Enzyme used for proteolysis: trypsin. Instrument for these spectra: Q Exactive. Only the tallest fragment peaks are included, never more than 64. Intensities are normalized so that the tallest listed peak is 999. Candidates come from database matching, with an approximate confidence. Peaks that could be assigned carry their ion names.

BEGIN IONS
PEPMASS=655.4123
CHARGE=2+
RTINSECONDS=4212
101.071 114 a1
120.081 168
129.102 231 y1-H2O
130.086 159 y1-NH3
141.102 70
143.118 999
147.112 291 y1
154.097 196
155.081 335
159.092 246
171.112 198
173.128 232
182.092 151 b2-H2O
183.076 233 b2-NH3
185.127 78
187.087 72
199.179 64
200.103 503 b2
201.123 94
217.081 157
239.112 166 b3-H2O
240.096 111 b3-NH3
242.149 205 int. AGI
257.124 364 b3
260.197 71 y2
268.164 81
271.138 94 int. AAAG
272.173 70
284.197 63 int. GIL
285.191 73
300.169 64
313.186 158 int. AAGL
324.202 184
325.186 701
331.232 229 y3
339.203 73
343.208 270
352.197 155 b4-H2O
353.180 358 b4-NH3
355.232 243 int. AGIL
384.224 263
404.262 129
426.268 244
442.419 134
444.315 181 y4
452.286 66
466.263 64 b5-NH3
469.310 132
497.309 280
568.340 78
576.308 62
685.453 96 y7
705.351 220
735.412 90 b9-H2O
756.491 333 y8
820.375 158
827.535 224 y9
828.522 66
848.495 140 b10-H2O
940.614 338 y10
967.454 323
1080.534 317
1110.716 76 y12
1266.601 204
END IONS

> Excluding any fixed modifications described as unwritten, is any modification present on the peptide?
None to report.

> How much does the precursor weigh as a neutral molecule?
The m/z less the proton mass (1.00728), all multiplied by 2, is 1308.810 Da.

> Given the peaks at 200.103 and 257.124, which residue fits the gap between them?
Taking the difference yields 57.021, in agreement with glycine (G), residue mass 57.021.

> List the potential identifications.
QAGILAAAGLIALK
Reliability: confident
Could also be: n/a
Probable second peptide in the scan: AVSLSELWLFDEGDKTR [z=3] - 171.11 [b2] | 404.26 [y3] | 576.31 [y5] | 705.35 [y6] | 820.38 [y7] | 1266.60 [y10]